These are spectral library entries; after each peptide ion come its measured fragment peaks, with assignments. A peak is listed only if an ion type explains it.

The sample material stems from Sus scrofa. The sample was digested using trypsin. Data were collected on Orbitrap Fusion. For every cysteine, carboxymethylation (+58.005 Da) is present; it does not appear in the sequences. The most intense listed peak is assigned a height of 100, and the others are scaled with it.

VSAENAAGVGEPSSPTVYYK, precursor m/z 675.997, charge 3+
pic 157.096 / 7 (int(GV))
pic 185.091 / 8 (int(PS))
pic 187.070 / 14 (int(GE))
pic 310.176 / 5 (y2)
pic 385.707 / 5 (y6(2+))
pic 420.218 / 10 (y7-18(2+))
pic 473.238 / 10 (y3)
pic 521.266 / 56 (y9(2+))
pic 555.243 / 5 (b6-17)
pic 569.293 / 4 (int(PSSPTV))
pic 682.315 / 8 (b8-18)
pic 683.304 / 15 (b8-17)
pic 700.326 / 21 (b8)
pic 770.407 / 32 (y6)
pic 799.394 / 10 (b9)
pic 838.401 / 5 (b10-18)
pic 856.411 / 7 (b10)
pic 857.436 / 26 (y7)
pic 944.473 / 29 (y8)
pic 985.455 / 7 (b11)
pic 1023.512 / 8 (y9-18)
pic 1041.524 / 100 (y9)
pic 1209.571 / 5 (y11-18)
pic 1227.587 / 12 (y11)
ID confidence: almost certain, 99%

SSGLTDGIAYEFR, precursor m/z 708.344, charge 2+
pic 147.076 / 4 (a2)
pic 157.061 / 4 (b2-18)
pic 175.071 / 4 (b2)
pic 175.119 / 5 (y1)
pic 214.082 / 36 (b3-18)
pic 232.093 / 16 (b3)
pic 272.161 / 6 (int(GLT))
pic 317.182 / 23 (a4)
pic 322.188 / 16 (y2)
pic 345.178 / 9 (b4)
pic 359.193 / 4 (int(SGLT))
pic 446.226 / 5 (b5)
pic 451.231 / 10 (y3)
pic 543.244 / 4 (b6-18)
pic 561.254 / 3 (b6)
pic 600.265 / 5 (b7-18)
pic 612.307 / 6 (y11-18(2+))
pic 614.294 / 23 (y4)
pic 685.332 / 67 (y5)
pic 699.340 / 5 (precursor-18(2+))
pic 798.415 / 14 (y6)
pic 855.437 / 60 (y7)
pic 970.463 / 63 (y8)
pic 1053.500 / 6 (y9-18)
pic 1071.509 / 100 (y9)
pic 1184.591 / 5 (y10)
pic 1241.614 / 9 (y11)
ID confidence: almost certain, 99%

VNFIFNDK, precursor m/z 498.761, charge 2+
pic 120.080 / 29 (F immonium)
pic 129.102 / 13 (y1-18)
pic 130.086 / 6 (y1-17)
pic 147.112 / 9 (y1)
pic 186.123 / 9 (a2)
pic 197.092 / 26 (b2-17)
pic 214.118 / 57 (b2)
pic 233.164 / 14 (int(FI-28))
pic 234.123 / 7 (int(NF-28))
pic 261.159 / 9 (int(FI))
pic 262.117 / 8 (int(NF))
pic 262.140 / 10 (y2)
pic 359.155 / 10 (y3-17)
pic 361.187 / 18 (b3)
pic 375.202 / 6 (int(NFI))
pic 376.183 / 24 (y3)
pic 377.146 / 9 (int(FND))
pic 490.225 / 6 (int(IFND))
pic 506.223 / 10 (y4-17)
pic 523.251 / 100 (y4)
pic 636.335 / 44 (y5)
pic 783.402 / 68 (y6)
pic 880.424 / 8 (y7-17)
pic 897.445 / 26 (y7)
ID confidence: almost certain, 99%

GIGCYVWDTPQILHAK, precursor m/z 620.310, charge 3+
pic 159.091 / 12 (W immonium)
pic 171.112 / 18 (b2)
pic 191.048 / 11 (int(GC-28))
pic 218.149 / 9 (y2)
pic 219.042 / 9 (int(GC))
pic 228.133 / 11 (b3)
pic 286.155 / 7 (int(VW))
pic 302.113 / 8 (int(WD))
pic 325.086 / 7 (int(CY))
pic 355.209 / 23 (y3)
pic 382.106 / 65 (int(GCY))
pic 403.748 / 26 (y7(2+))
pic 454.272 / 9 (y8(2+))
pic 468.293 / 20 (y4)
pic 481.175 / 21 (int(GCYV))
pic 581.378 / 11 (y5)
pic 595.819 / 7 (y10-18(2+))
pic 596.317 / 13 (y10-17(2+))
pic 604.826 / 23 (y10(2+))
pic 654.360 / 10 (y11(2+))
pic 709.435 / 9 (y6)
pic 806.489 / 98 (y7)
pic 844.910 / 20 (y14(2+))
pic 907.535 / 45 (y8)
pic 1004.551 / 7 (y9-18)
pic 1022.562 / 74 (y9)
pic 1190.628 / 9 (y10-18)
pic 1208.643 / 100 (y10)
pic 1307.714 / 12 (y11)
ID confidence: almost certain, 99%

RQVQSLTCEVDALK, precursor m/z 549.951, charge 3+
pic 147.113 / 17 (y1)
pic 157.133 / 18 (int(AL-28))
pic 185.129 / 12 (int(AL))
pic 291.164 / 30 (b5-18(2+))
pic 331.234 / 14 (y3)
pic 384.236 / 22 (b3)
pic 407.232 / 22 (b7(2+))
pic 446.261 / 16 (y4)
pic 512.290 / 38 (b4)
pic 543.950 / 33 (precursor-18(3+))
pic 545.330 / 20 (y5)
pic 581.316 / 40 (b5-18)
pic 599.327 / 82 (b5)
pic 674.373 / 32 (y6)
pic 684.413 / 16 (a6)
pic 712.409 / 45 (b6)
pic 835.391 / 63 (y7)
pic 936.434 / 100 (y8)
ID confidence: almost certain, 99%